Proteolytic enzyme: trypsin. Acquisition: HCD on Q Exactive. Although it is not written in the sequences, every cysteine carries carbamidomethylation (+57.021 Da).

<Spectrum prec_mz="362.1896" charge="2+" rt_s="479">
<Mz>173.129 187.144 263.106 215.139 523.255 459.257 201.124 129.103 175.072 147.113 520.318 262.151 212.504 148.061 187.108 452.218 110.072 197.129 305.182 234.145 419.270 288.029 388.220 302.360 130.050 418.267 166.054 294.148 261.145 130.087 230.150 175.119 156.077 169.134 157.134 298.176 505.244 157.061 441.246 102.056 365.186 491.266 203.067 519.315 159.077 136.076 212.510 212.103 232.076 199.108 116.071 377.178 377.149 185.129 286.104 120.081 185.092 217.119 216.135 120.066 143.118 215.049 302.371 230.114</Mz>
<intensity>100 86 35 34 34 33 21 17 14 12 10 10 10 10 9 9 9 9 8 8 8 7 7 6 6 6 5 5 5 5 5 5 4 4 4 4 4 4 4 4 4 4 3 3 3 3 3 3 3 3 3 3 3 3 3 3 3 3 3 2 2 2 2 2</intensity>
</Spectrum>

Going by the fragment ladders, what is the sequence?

The precursor, m/z 362.1896 with charge state 2+, has neutral mass 722.365 Da.

Beginning at water plus a proton (19.018), read the y ions from the C-terminus:
y1 147.113: +128.095 = K
y2 294.148: +147.035 = M(+15.99)
y3 365.186: +71.038 = A
y4 452.218: +87.032 = S
y5 523.255: +71.037 = A
Subtracting the last y ion from MH+: 200.12 = a gap, perhaps L/I + S, or T + V

The steps fix [200.12 Da]ASAM(ox)K, where a mass stands for residues that they leave open.

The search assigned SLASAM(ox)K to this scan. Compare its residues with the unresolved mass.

Gap 200.12 -> SL (200.116)
Whole peptide: calculated 722.363 Da, measured 722.365.

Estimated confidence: 0.99
Annotation:
129.103  y1-H2O
130.087  y1-NH3
147.113  y1
173.129  a2
201.124  b2
212.103  internal-ASA-H2O
230.114  internal-ASA
230.150  y2-CH4SO
294.148  y2
365.186  y3
377.149  internal-ASAM(ox)
388.220  y4-CH4SO
452.218  y4
459.257  y5-CH4SO
505.244  y5-H2O
523.255  y5